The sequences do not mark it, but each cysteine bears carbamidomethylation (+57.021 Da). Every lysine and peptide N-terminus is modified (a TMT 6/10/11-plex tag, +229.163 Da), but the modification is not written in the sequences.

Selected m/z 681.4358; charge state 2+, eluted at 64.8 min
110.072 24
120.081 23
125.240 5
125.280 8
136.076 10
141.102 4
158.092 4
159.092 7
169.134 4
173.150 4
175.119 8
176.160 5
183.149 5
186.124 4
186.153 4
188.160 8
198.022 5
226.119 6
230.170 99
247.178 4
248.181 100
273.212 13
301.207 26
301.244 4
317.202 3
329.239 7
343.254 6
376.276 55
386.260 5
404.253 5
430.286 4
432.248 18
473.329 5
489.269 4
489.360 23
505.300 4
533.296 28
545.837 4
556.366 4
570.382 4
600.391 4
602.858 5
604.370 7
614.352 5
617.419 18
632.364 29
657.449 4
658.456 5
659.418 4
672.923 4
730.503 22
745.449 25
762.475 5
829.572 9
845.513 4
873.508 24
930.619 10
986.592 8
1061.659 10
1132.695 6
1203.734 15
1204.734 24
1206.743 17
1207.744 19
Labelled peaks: 376.276 y1, 489.360 y2, 617.419 y3, 730.503 y4, 829.572 y5, 930.619 y6, 1061.659 y7, 301.207 b1, 432.248 b2, 533.296 b3, 632.364 b4, 745.449 b5, 873.508 b6, 986.592 b7, 600.391 y3-NH3, 614.352 b4-H2O, 273.212 a1, 404.253 a2, 505.300 a3, 604.370 a4, 845.513 a6, 672.923 p-NH3++, 230.170 whole tag
Proposed sequence: AMTVLQLK
Confidence in the match: confident
Could also be: none found
Modified residues: only the fixed ones
Share of listed intensity explained: 53%
Backbone bonds with an ion: 7 of 7
Measured neutral mass: 1360.857 Da
Order not shown by the fragments: none

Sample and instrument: Organism: Gadus morhua. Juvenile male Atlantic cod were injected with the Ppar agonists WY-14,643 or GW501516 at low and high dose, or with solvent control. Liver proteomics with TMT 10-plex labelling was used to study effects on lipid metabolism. Sample conditions: material: liver. enzyme=trypsin. The peptide ions were fragmented by HCD; the mass spectrometer was Q Exactive.